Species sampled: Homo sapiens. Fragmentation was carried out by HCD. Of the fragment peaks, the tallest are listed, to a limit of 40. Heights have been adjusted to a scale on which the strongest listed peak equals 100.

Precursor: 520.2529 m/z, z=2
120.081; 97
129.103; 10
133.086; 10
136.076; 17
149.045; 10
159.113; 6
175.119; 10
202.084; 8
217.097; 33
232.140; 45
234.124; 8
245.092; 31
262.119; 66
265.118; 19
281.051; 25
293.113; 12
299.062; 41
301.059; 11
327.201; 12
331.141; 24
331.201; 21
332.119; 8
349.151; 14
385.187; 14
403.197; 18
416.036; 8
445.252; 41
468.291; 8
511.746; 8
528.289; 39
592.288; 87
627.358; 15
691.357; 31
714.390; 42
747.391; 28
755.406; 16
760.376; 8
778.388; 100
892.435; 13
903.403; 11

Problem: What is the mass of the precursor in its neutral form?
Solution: Multiplying (m/z − 1.00728) by 2 gives a neutral mass of 1038.491 Da.

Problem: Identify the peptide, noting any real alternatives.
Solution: FNSVM[Oxidation]NVGR, almost certain

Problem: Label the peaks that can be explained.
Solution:
120.081,F immonium
175.119,y1
202.084,internal NS
232.140,y2
234.124,a2
245.092,b2-17
262.119,b2
331.141,b3-18
349.151,b3
445.252,y4
528.289,y5-64
592.288,y5
627.358,y6-64
691.357,y6
714.390,y7-64
760.376,y7-18
778.388,y7
892.435,y8

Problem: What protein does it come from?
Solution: Ropporin-1A (ROPN1, Q9HAT0), residues 104 to 112 (other genes whose proteins hold it: 1).

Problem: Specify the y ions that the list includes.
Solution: y1, y2, y4, y5, y6, y7 and y8.